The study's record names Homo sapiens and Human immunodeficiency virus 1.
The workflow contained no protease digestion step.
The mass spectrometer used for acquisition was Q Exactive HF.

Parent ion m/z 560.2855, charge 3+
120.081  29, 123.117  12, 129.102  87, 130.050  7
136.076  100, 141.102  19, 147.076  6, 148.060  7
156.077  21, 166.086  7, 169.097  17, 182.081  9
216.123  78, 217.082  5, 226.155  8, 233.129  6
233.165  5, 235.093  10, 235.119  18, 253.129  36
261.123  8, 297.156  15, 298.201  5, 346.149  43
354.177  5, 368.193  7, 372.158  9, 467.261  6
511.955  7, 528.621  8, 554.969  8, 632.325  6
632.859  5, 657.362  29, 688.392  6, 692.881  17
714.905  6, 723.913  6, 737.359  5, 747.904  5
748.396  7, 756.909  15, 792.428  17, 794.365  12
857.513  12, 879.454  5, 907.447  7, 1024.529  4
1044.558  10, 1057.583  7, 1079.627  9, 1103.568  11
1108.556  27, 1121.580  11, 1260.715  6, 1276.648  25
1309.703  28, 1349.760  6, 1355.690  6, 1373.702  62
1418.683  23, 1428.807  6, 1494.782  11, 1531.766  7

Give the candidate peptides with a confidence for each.
AAYPPAPFM[+15.9949]HILTPH
Confidence in the match: firm, 99%

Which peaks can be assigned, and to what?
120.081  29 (Imm-F), 123.117  12 (unknown), 129.102  87 (unknown), 130.050  7 (unknown)
136.076  100 (Imm-Y), 141.102  19 (unknown), 147.076  6 (unknown), 148.060  7 (unknown)
156.077  21 (y1), 166.086  7 (unknown), 169.097  17 (unknown), 182.081  9 (unknown)
216.123  78 (unknown), 217.082  5 (unknown), 226.155  8 (unknown), 233.129  6 (unknown)
233.165  5 (unknown), 235.093  10 (unknown), 235.119  18 (y2-H2O), 253.129  36 (y2)
261.123  8 (unknown), 297.156  15 (unknown), 298.201  5 (unknown), 346.149  43 (unknown)
354.177  5 (y3), 368.193  7 (unknown), 372.158  9 (unknown), 467.261  6 (y4)
511.955  7 (unknown), 528.621  8 (unknown), 554.969  8 (unknown), 632.325  6 (unknown)
632.859  5 (unknown), 657.362  29 (unknown), 688.392  6 (unknown), 692.881  17 (unknown)
714.905  6 (unknown), 723.913  6 (unknown), 737.359  5 (unknown), 747.904  5 (unknown)
748.396  7 (unknown), 756.909  15 (unknown), 792.428  17 (unknown), 794.365  12 (unknown)
857.513  12 (unknown), 879.454  5 (unknown), 907.447  7 (unknown), 1024.529  4 (unknown)
1044.558  10 (y9-CH4SO), 1057.583  7 (unknown), 1079.627  9 (unknown), 1103.568  11 (unknown)
1108.556  27 (y9), 1121.580  11 (unknown), 1260.715  6 (unknown), 1276.648  25 (y11)
1309.703  28 (y12-CH4SO), 1349.760  6 (unknown), 1355.690  6 (y12-H2O), 1373.702  62 (y12)
1418.683  23 (unknown), 1428.807  6 (unknown), 1494.782  11 (unknown), 1531.766  7 (unknown)

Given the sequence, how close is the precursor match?
Theory gives m/z 560.2852; the error is then +0.6 ppm.

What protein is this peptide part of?
Ubiquitin-associated protein 2-like (UBAP2L, Q14157, Homo sapiens), residues 1025 to 1039.

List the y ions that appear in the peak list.
y1, y2, y3, y4, y9, y11 and y12.